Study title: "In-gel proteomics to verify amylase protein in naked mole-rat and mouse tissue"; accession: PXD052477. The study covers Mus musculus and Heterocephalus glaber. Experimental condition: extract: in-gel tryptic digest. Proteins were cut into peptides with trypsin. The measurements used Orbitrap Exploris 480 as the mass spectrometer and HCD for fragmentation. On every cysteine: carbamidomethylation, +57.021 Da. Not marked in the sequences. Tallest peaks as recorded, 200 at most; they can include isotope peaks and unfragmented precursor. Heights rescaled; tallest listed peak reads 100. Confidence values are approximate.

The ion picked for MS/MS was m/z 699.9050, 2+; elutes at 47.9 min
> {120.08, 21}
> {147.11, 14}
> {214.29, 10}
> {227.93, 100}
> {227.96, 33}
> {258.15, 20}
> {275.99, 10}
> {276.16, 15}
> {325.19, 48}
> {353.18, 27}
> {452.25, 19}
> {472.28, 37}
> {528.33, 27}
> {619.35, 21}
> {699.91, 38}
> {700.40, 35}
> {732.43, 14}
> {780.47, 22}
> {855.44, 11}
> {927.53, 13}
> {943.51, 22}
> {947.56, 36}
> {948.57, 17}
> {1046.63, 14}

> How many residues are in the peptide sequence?
A total of 13 residues.

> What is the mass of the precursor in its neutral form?
1397.795 Da, the result of (m/z minus 1.00728) times 2.

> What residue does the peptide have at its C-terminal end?
That is lysine (K).

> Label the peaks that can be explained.
y1	147.11
y2	276.16
y4	472.28
y5	619.35
y6	732.43
y8	947.56
y9	1046.63
b4	353.18
b5	452.25
b8	780.47
b9	927.53
y2-H2O	258.15
b7-H2O++	325.19
p++	699.91
F immonium	120.08
p++ iso1	700.40
y8 iso1	948.57

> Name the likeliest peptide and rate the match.
(-17.03)-QAGLVSKIFPVEK
Estimated confidence: 99%

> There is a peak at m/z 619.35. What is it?
At m/z 619.35: y5, corresponding to the last 5 residues (FPVEK), charge 1+.

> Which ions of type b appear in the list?
b4, b5, b8 and b9.